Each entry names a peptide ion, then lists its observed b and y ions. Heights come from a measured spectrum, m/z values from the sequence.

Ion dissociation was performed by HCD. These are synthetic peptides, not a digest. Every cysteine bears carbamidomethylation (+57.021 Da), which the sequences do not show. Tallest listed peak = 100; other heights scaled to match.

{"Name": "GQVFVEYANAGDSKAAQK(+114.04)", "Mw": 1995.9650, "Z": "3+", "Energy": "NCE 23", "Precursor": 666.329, "Mz": [186.087,261.156,285.156,389.214,432.224,459.736,460.251,495.254,531.289,552.276,587.794,659.383,660.335,669.326,733.849,746.416,783.381,823.398,856.916,861.442,894.436,906.450,918.464,989.501,1103.544,1174.581,1337.644], "h": [63,14,34,5,10,1,4,2,10,5,8,1,7,17,39,6,47,2,100,3,2,64,15,8,7,4,2], "ion": ["b2+","y1+","b3+","y2+","b4+","y8++","y3+","y9++","y4+","y10++","y11++","y5+","b6+","y12++","y13++","y6+","y14++","b7+","y15++","y7+","b8+","y16++","y8+","y9+","y10+","y11+","y12+"]}

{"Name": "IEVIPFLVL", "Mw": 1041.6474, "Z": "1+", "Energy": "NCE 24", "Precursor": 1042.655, "Mz": [243.134,342.202,344.254,455.286,552.339,588.376,699.408,701.460,800.528,812.492,911.560], "h": [3,18,2,10,2,100,25,8,1,23,25], "ion": ["b2+","b3+","y3+","b4+","b5+","y5+","b6+","y6+","y7+","b7+","b8+"]}

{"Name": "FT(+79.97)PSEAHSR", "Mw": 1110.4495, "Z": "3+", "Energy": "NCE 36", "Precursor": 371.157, "Mz": [175.119,200.109,235.627,262.151,300.148,343.664,392.191,399.210,470.247,599.290,686.322,783.374], "h": [40,16,13,41,2,10,5,36,69,35,100,6], "ion": ["y1+","y3++","y4++","y2+","y5++","y6++","y7++","y3+","y4+","y5+","y6+","y7+"]}

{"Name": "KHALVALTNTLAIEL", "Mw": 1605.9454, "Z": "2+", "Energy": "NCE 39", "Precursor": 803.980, "Mz": [132.102,261.145,266.161,337.198,367.240,374.229,417.763,445.266,450.282,474.785,525.309,549.351,581.851,620.388,733.472,834.520,948.562,1049.610,1162.694,1233.731], "h": [76,21,52,45,9,9,18,9,61,21,82,91,9,70,100,61,39,64,18,36], "ion": ["y1+","y2+","b2+","b3+","b7++","y3+","b8++","y4+","b4+","b9++","b10++","b5+","b11++","b6+","b7+","b8+","b9+","b10+","b11+","b12+"]}

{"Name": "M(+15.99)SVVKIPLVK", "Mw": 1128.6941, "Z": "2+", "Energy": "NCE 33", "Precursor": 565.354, "Mz": [147.113,235.075,246.181,334.143,386.225,398.786,433.212,448.321,456.318,491.837,569.402,674.391,697.497,771.443,796.565,884.527,895.634,982.666], "h": [100,54,38,54,12,8,12,12,88,12,29,29,46,8,71,29,21,8], "ion": ["y1+","b2+","y2+","b3+","b7++","y7++","b4+","y8++","y4+","y9++","y5+","b6+","y6+","b7+","y7+","b8+","y8+","y9+"]}